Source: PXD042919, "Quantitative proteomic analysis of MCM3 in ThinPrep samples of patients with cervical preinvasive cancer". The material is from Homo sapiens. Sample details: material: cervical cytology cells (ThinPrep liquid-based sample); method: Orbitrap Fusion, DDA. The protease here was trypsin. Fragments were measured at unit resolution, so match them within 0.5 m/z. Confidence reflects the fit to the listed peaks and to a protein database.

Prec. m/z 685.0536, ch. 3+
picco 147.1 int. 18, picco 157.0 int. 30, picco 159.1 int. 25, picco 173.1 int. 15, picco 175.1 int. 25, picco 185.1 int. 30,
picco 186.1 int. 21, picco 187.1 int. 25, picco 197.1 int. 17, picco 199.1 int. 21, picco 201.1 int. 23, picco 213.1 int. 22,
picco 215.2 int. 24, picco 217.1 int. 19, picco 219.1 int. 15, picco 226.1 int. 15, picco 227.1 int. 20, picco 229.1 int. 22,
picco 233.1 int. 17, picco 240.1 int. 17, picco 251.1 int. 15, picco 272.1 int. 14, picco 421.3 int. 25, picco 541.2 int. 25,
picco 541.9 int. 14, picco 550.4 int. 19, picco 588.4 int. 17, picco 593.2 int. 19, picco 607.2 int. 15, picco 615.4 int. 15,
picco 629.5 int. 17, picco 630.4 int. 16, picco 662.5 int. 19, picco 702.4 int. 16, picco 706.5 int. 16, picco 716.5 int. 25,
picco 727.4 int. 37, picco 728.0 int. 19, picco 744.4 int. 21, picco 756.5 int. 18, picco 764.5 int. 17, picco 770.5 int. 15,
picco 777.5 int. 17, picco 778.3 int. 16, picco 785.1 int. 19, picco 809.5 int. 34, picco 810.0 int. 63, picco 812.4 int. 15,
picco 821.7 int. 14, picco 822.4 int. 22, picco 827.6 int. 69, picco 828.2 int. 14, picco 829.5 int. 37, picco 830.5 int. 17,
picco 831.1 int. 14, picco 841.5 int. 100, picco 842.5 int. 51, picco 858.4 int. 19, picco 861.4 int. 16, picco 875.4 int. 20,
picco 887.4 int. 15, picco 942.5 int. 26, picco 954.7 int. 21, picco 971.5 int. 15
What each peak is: y1 = 175.1; y5 = 629.5; y6 = 744.4; y7 = 841.5; y8 = 954.7; b5 2+ = 251.1; b8 = 858.4; b10 2+ = 550.4; y1-H2O = 157.0; y6-NH3 = 727.4; b3-H2O = 226.1; y7 M+1 = 842.5
Sequences that fit: {"SGVEKEVEKLLPDLEVLR": "98%"}
Modifications: none; Precursor error: -3.7 ppm; Matched intensity: 25%; Cleavages seen: 7 of 17; Protein: Envoplakin (EVPL, Q92817); Organism: Homo sapiens